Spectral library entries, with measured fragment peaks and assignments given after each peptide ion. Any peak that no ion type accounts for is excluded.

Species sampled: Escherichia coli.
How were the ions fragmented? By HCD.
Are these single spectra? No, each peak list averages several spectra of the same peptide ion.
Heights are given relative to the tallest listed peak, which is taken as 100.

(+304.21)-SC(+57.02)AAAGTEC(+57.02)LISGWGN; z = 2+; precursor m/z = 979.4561
102.056 = 7 [Imm-E]
133.044 = 19 [Imm-C(cam)]
133.061 = 4 [y(1)]
159.093 = 100 [Imm-W]
173.057 = 9 [y(2)-NH3]
190.083 = 12 [y(2)]
301.130 = 3 [int(GWG)]
305.211 = 18 [tag ion]
331.141 = 12 [int(SGW)]
359.137 = 9 [y(3)-NH3]
376.163 = 10 [y(3)]
388.164 = 14 [int(SGWG)]
392.245 = 9 [b(1)]
623.313 = 16 [b(3)]
694.350 = 30 [b(4)]
737.395 = 4 [a(5)]
765.390 = 28 [b(5)]
822.407 = 14 [b(6)]
905.448 = 3 [b(7)-H2O]
923.449 = 10 [b(7)]
1052.499 = 19 [b(8)]
1184.524 = 3 [a(9)]
1212.528 = 22 [b(9)]
1297.606 = 5 [a(10)]
1325.623 = 12 [b(10)]
1326.610 = 13 [b(10) iso1]
1438.682 = 6 [b(11)]
Conf.: near certain, 99%

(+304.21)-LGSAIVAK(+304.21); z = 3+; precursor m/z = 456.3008
305.211 = 34 [tag ion]
390.301 = 3 [a(1)]
418.297 = 23 [b(1)]
451.318 = 100 [y(1)]
475.317 = 13 [b(2)]
522.356 = 42 [y(2)]
534.355 = 4 [a(3)]
544.340 = 45 [b(3)-H2O]
562.352 = 21 [b(3)]
563.365 = 5 [b(3) iso1]
605.394 = 11 [a(4)]
615.376 = 12 [b(4)-H2O]
621.425 = 15 [y(3)]
633.388 = 53 [b(4)]
718.477 = 5 [a(5)]
746.474 = 24 [b(5)]
Conf.: near certain, 99%

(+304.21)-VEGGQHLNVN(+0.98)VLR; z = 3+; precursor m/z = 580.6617
101.072 = 8 [Imm-Q]
102.055 = 5 [Imm-E]
110.072 = 100 [Imm-H]
158.093 = 4 [y(1)-NH3]
175.120 = 23 [y(1)]
186.088 = 2 [int(GQ)]
223.156 = 4 [int(HL-CO)]
228.135 = 2 [int(LN)]
243.111 = 2 [int(GGQ)]
251.151 = 3 [int(HL)]
271.177 = 4 [y(2)-NH3]
288.204 = 2 [y(2)]
305.210 = 16 [tag ion]
376.286 = 2 [a(1)]
387.273 = 22 [y(3)]
404.279 = 16 [b(1)]
447.741 = 2 [b(6)-H2O^2]
448.235 = 3 [b(6)-NH3^2]
456.746 = 10 [b(6)^2]
483.282 = 5 [y(8)^2]
502.300 = 8 [y(4)]
513.291 = 2 [b(7)^2]
533.323 = 8 [b(2)]
562.352 = 25 [a(3)]
570.310 = 4 [b(8)^2]
590.347 = 2 [b(3)]
601.370 = 5 [y(5)]
647.366 = 8 [b(4)]
677.357 = 3 [b(10)^2]
715.412 = 19 [y(6)]
747.430 = 6 [a(5)]
774.422 = 1 [b(12)-H2O^2]
775.425 = 24 [b(5)]
828.497 = 16 [y(7)]
912.481 = 1 [b(6)]
965.555 = 4 [y(8)]
Conf.: near certain, 99%

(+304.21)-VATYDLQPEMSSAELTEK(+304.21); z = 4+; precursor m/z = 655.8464
101.072 = 33 [Imm-Q]
102.056 = 30 [Imm-E]
104.054 = 10 [Imm-M]
136.077 = 56 [Imm-Y]
305.212 = 27 [tag ion]
358.146 = 18 [int(PEM)]
376.288 = 5 [a(1)]
380.148 = 14 [int(TYD)]
404.281 = 67 [b(1)]
445.175 = 8 [int(PEMS)]
451.187 = 7 [int(ATYD)]
451.319 = 77 [y(1)]
475.319 = 41 [b(2)]
558.359 = 18 [b(3)-H2O]
562.354 = 11 [y(2)-H2O]
576.369 = 28 [b(3)]
580.363 = 34 [y(2)]
681.411 = 41 [y(3)]
739.434 = 9 [b(4)]
794.498 = 13 [y(4)]
854.461 = 100 [b(5)]
923.541 = 8 [y(5)]
967.546 = 19 [b(6)]
994.578 = 6 [y(6)]
1095.606 = 30 [b(7)]
Conf.: near certain, 99%